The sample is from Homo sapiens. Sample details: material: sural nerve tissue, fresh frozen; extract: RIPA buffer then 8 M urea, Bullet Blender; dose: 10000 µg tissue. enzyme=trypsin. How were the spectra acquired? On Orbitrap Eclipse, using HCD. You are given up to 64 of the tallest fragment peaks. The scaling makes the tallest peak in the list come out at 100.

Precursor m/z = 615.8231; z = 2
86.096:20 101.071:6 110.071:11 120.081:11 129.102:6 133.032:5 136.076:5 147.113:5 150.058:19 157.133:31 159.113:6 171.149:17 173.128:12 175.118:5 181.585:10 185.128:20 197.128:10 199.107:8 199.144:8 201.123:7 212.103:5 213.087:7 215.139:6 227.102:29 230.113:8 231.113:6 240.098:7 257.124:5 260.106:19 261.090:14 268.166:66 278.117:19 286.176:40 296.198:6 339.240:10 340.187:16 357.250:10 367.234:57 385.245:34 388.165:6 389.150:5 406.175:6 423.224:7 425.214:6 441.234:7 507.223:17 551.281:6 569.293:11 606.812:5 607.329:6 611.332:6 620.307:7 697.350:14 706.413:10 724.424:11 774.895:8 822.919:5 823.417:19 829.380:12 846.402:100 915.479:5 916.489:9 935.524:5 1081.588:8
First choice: ALTVPELTQQM
Conf.: 0.99
Precursor mass error: -0.8 ppm
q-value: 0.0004
Specificity: one end was not made by the enzyme
Matched peaks:
86.096 20 imm(L/I)
101.071 6 imm(Q)
110.071 11 none
120.081 11 none
129.102 6 none
133.032 5 none
136.076 5 none
147.113 5 none
150.058 19 y1
157.133 31 a2
159.113 6 none
171.149 17 none
173.128 12 int TV-CO
175.118 5 none
181.585 10 none
185.128 20 b2
197.128 10 int VP
199.107 8 int PE-CO
199.144 8 none
201.123 7 int TV
212.103 5 int TQ-H2O
213.087 7 none
215.139 6 int LT
227.102 29 int PE
230.113 8 int TQ
231.113 6 none
240.098 7 none
257.124 5 int QQ
260.106 19 y2-H2O
261.090 14 y2-NH3
268.166 66 b3-H2O
278.117 19 y2
286.176 40 b3
296.198 6 none
339.240 10 none
340.187 16 int PEL
357.250 10 a4
367.234 57 b4-H2O
385.245 34 b4
388.165 6 y3-H2O
389.150 5 y3-NH3
406.175 6 y3
423.224 7 none
425.214 6 none
441.234 7 int PELT
507.223 17 y4
551.281 6 none
569.293 11 int PELTQ
606.812 5 precursor-H2O 2+
607.329 6 none
611.332 6 none
620.307 7 y5
697.350 14 int PELTQQ
706.413 10 b7-H2O
724.424 11 b7
774.895 8 none
822.919 5 none
823.417 19 none
829.380 12 y7-NH3
846.402 100 y7
915.479 5 none
916.489 9 none
935.524 5 b9-H2O
1081.588 8 b10